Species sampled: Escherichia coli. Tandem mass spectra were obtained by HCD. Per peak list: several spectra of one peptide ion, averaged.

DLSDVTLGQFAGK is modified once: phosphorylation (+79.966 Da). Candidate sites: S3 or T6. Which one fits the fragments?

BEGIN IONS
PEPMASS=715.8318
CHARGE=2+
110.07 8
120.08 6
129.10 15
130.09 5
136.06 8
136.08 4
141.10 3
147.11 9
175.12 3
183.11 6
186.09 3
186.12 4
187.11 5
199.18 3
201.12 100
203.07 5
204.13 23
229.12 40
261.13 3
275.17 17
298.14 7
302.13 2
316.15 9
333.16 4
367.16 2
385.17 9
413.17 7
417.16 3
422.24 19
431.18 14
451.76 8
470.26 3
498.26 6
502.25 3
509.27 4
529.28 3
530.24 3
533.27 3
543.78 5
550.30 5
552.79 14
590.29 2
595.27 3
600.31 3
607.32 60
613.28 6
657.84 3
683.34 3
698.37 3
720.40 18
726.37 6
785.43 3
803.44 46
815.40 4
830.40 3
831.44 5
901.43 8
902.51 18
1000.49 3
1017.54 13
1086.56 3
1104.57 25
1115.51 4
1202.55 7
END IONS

The modification is placed on T6, which gives DLSDVT[Phospho]LGQFAGK. Fits T6, not S3: b3 at 316.15, b4 at 431.18 and y8 at 901.43.

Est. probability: 0.99
Peak assignments:
147.11  y1
204.13  y2
275.17  y3
422.24  y4
550.30  y5
607.32  y6
720.40  y7
901.43  y8
1000.49  y9
1115.51  y10
1202.55  y11
229.12  b2
316.15  b3
431.18  b4
530.24  b5
129.10  y1-H2O
130.09  y1-NH3
186.12  y2-H2O
187.11  y2-NH3
533.27  y5-NH3
590.29  y6-NH3
803.44  y8-H3PO4
902.51  y9-H3PO4
451.76  y9-H3PO4++
1017.54  y10-H3PO4
509.27  y10-H3PO4++
1104.57  y11-H3PO4
552.79  y11-H3PO4++
298.14  b3-H2O
413.17  b4-H2O
613.28  b6-H3PO4
726.37  b7-H3PO4
201.12  a2
502.25  a5
186.09  internal-GQ
203.07  internal-SD
302.13  internal-SDV
333.16  internal-GQF
120.08  imm(F)